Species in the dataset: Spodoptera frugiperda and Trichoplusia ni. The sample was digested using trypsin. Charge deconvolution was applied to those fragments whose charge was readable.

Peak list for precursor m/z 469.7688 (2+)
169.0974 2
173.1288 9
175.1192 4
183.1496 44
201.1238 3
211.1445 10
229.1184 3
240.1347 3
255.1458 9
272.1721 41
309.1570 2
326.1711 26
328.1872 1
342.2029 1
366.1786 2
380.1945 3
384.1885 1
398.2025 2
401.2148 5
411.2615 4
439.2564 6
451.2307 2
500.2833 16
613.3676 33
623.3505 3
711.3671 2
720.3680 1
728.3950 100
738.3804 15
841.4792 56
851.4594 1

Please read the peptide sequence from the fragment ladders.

From precursor m/z 469.7688 and charge 2+, the neutral mass comes to 937.523 Da.

Reading the y ions from the C-terminus, with water plus a proton (19.018) as the start:
y1 175.1192: +156.1014 = R
y2 272.1721: +97.0529 = P
y3 401.2148: +129.0427 = E
y4 500.2833: +99.0685 = V
y5 613.3676: +113.0843 = L/I
y6 728.3950: +115.0274 = D
y7 841.4792: +113.0842 = L/I
From the end of the y ladder to the whole peptide (MH+): 97.05 = P

We read the b series from the N-terminus, starting from a proton (1.007):
b2 211.1445: +210.1372 = a gap that may be L/I + P (this step gives no order)
b3 326.1711: +115.0266 = D
b4 439.2564: +113.0853 = L/I

PLDLVEPR matches; calculated mass 937.523 Da. The ladders do not distinguish L from I.

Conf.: 99%
Matched peaks:
175.1192	y1
183.1496	a2
201.1238	int LD-28
211.1445	b2
229.1184	int LD
255.1458	y2-17
272.1721	y2
326.1711	b3
328.1872	int DLV
342.2029	int LDL
384.1885	y3-17
401.2148	y3
411.2615	a4
439.2564	b4
500.2833	y4
613.3676	y5
711.3671	y6-17
728.3950	y6
841.4792	y7